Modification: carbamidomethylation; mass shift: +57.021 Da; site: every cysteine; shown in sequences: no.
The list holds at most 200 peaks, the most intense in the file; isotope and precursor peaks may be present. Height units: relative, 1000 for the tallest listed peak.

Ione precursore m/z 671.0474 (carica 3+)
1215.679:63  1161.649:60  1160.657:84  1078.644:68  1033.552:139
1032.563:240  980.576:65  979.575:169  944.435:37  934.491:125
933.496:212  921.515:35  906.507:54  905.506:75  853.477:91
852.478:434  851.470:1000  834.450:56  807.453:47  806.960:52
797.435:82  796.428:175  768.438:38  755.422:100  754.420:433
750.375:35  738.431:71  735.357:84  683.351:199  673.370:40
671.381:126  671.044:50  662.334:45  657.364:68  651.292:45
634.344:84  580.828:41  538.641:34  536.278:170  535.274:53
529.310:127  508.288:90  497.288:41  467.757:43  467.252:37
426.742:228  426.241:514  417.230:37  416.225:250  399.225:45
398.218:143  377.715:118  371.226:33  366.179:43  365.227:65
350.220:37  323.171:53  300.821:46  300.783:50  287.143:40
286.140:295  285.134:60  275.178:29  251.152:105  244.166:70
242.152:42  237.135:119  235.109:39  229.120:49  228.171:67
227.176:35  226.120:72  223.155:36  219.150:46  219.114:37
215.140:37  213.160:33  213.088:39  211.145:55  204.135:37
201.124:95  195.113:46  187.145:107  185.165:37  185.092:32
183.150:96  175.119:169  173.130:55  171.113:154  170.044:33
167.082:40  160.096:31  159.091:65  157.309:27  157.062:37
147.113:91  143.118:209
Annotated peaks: 143.118 is a2 | 167.082 is PS-18 internal | 171.113 is b2 | 175.119 is y1 | 183.150 is LP-28 internal | 185.092 is PS internal | 195.113 is PP internal | 201.124 is LD-28 internal | 211.145 is LP internal | 223.155 is IH-28 internal | 226.120 is PQ internal | 228.171 is VK internal | 229.120 is LD internal | 237.135 is HV internal | 242.152 is QL internal | 251.152 is IH internal | 285.134 is HF internal | 286.140 is b3 | 287.143 is b3 M+1 | 323.171 is PPQ internal | 350.220 is IHV internal | 365.227 is HVK internal | 366.179 is DIH internal | 377.715 is y7(2+) | 398.218 is y4-18 | 399.225 is y4-18 M+1 | 416.225 is y4 | 417.230 is y4 M+1 | 426.241 is y8(2+) | 426.742 is y8(2+) M+1 | 467.252 is b8(2+) | 467.757 is b8(2+) M+1 | 497.288 is FIHV internal | 508.288 is a5 | 529.310 is y5 | 535.274 is HFIH internal | 536.278 is b5 | 580.828 is b10(2+) | 657.364 is y6 | 671.044 is prec(3+) | 683.351 is b6 | 738.431 is y13(2+) | 754.420 is y7 | 755.422 is y7 M+1 | 768.438 is a7 | 796.428 is b7 | 797.435 is b7 M+1 | 806.960 is y14(2+) | 834.450 is y8-17 | 851.470 is y8 | 852.478 is y8 M+1 | 853.477 is y8 M+2 | 905.506 is a8 | 906.507 is a8 M+1 | 933.496 is b8 | 934.491 is b8 M+1 | 979.575 is y9 | 980.576 is y9 M+1 | 1032.563 is b9 | 1078.644 is y10 | 1160.657 is b10 | 1215.679 is y11
Potential peptides:
1. GLDIHFIHVKPPQLPSGR | 99%
Theoretical neutral mass: 2010.1163 Da
Mass error: +2.0 ppm
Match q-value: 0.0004
Protein: Epoxide hydrolase 1 (Ephx1, P07687)
Taxon: Rattus norvegicus

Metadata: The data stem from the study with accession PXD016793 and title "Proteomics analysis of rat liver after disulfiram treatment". The biological source of the sample is Rattus norvegicus. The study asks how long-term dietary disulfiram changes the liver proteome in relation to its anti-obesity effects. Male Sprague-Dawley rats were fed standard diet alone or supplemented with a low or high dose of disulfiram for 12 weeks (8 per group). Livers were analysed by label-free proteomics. The sample: strain: Sprague-Dawley; material: liver; treatment: none (standard diet alone); dose: 0 mg/kg body weight; medium: standard diet; time: 12 weeks. Enzymatic digestion was performed using trypsin. Fragment spectra were generated by HCD and measured on Q Exactive.